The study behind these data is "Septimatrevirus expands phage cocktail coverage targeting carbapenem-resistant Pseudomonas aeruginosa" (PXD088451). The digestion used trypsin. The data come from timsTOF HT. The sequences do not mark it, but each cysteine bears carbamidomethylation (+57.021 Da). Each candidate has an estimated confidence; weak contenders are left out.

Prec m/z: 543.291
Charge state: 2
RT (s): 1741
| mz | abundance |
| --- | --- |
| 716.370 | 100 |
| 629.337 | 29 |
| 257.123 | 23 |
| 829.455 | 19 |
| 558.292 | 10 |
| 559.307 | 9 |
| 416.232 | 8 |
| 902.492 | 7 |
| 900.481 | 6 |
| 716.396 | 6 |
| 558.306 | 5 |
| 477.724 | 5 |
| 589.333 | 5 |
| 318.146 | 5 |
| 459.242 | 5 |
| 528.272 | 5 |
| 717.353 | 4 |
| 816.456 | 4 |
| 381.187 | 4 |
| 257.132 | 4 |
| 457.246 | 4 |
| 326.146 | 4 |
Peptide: ANAISASAQPR
P(correct): 99%
Modified residues: none; Formula: C44H76N16O16; Intensity explained: 70%; Cleavages seen: 5 of 10; Cleavage: one end was not made by the enzyme; Order not shown by the fragments: A1-N2, S7-R11
Interpreted peaks: 716.370 is y7; 629.337 is y6; 257.123 is b3; 829.455 is y8; 900.481 is y9; 558.306 is y5; 528.272 is b6; 457.246 is b5